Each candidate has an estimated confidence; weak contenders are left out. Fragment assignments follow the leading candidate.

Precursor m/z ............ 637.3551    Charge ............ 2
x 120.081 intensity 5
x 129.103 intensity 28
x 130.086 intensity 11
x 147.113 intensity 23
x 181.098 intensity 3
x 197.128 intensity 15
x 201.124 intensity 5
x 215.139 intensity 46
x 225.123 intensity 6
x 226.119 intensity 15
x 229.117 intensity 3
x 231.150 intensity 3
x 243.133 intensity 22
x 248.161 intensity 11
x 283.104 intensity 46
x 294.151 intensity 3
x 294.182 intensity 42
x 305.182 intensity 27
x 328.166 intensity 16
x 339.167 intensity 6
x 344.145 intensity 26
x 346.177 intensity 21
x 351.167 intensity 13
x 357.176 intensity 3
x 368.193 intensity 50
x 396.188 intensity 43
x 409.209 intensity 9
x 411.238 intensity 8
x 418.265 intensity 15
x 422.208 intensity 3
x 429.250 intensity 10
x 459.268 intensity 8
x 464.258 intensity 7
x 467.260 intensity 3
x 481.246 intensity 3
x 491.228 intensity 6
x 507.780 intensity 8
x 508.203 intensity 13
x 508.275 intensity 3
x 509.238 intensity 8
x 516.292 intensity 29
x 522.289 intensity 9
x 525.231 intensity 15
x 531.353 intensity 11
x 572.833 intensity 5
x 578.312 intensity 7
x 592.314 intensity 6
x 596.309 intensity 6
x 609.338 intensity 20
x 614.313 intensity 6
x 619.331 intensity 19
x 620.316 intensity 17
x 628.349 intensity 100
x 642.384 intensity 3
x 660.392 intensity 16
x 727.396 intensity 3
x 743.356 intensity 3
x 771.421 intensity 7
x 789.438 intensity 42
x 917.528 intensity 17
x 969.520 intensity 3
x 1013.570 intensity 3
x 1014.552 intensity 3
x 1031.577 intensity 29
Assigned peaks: y1-H2O at 129.103, y1-NH3 at 130.086, y1 at 147.113, a2 at 215.139, b2-H2O at 225.123, b2 at 243.133, y2 at 248.161, y3 at 305.182, b3-H2O at 339.167, b3 at 357.176, y4 at 418.265, y8²⁺ at 459.268, b4-H2O at 467.260, y9-NH3²⁺ at 507.780, y9²⁺ at 516.292, y5 at 531.353, y10²⁺ at 572.833, b5-H2O at 596.309, b5 at 614.313, precursor-H2O²⁺ at 628.349, y6-H2O at 642.384, y6 at 660.392, b6 at 743.356, y7-H2O at 771.421, y7 at 789.438, y8 at 917.528, b8 at 969.520, y9-H2O at 1013.570, y9-NH3 at 1014.552, y9 at 1031.577
Rank 1: EINKEELLGTK
Est. probability: 99%
Could also be: nothing close
Calculated mass: 1272.6925 Da
Matched intensity: 51%
Measured neutral mass: 1272.696 Da
Order not shown by the fragments: none

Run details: Species: Homo sapiens. These are HCD spectra.